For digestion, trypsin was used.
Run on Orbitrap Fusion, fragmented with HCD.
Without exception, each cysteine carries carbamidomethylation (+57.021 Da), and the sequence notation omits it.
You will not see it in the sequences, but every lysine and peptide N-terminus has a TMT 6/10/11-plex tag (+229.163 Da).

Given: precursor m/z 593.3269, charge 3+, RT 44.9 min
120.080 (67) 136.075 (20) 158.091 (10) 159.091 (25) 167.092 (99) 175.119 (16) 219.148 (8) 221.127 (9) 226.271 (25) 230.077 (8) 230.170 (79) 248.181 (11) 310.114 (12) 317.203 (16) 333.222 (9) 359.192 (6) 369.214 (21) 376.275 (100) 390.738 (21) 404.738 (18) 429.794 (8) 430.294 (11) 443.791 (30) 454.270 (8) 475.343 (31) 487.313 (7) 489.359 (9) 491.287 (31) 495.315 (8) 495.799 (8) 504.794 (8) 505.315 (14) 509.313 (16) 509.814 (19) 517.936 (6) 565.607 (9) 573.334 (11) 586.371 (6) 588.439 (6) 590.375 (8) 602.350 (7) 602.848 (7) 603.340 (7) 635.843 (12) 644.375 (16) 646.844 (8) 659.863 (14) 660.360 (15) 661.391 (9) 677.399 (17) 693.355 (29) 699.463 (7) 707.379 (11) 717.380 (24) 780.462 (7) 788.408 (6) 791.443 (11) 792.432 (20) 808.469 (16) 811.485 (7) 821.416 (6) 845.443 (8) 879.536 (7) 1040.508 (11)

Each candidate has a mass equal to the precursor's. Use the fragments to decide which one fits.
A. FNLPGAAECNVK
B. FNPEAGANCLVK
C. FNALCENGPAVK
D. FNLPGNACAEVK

B, sequence FNPEAGANCLVK. The b and y ions that match come to 3 for A, 7 for B, 3 for C and 3 for D.

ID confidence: very strong, 99%
Fragment ions: y1 376.275, y2 475.343, y3 588.439, b2 491.287, b4 717.380, b5 788.408, b6 845.443, y10-NH3^2 635.843, imm(F) 120.080, tag ion 230.170